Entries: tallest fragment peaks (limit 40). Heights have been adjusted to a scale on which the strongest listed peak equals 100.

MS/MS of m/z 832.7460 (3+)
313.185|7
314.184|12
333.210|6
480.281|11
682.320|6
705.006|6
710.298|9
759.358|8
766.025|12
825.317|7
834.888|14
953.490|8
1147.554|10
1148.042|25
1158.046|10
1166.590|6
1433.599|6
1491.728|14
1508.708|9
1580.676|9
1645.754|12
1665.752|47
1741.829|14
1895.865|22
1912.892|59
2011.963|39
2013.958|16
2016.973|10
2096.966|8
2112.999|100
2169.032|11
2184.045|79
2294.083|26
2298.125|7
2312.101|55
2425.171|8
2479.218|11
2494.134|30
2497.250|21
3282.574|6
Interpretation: ALQATVGNSYKC[Carbamidomethyl]NTEEHIFVSK (confidence 0.99)
Mods: carbamidomethylation on C12; Molecular formula: C108H170N30O36S; Monoisotopic mass: 2495.2115 Da; Precursor mass error: +1.9 ppm; Matched intensity: 65%; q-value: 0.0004; Protein match: Lysosome-associated membrane glycoprotein 1 (Lamp1, P11438); Position in protein: 316-337; Measured neutral mass: 2495.216 Da; Stretches of unproven order: G7-N8, S9-Y10, C12-T14, E15-I18, V20-K22
Ion assignments: {"b3": 313.185, "y3": 333.210, "y4": 480.281, "y11++": 682.320, "y20-H2O++": 1147.554, "y20-NH3++": 1148.042, "y12": 1491.728, "b14": 1508.708, "y14": 1741.829, "y16-NH3": 1895.865, "y16": 1912.892, "y17": 2011.963, "b18": 2016.973, "y18": 2112.999, "y19": 2184.045, "y20-H2O": 2294.083, "y20": 2312.101, "y21": 2425.171}

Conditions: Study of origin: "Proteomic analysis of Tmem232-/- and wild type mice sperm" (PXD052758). Organism: Mus musculus. Conditions of this sample: material: sperm from caudal epididymis; time: 8 weeks old; multiplexed genotypes: Tmem232 knockout and wild type. Proteins were cut into peptides with trypsin. Measurements were performed with timsTOF Pro as the instrument. Processing: isotope clusters collapsed and converted to charge 1; other peaks left as measured.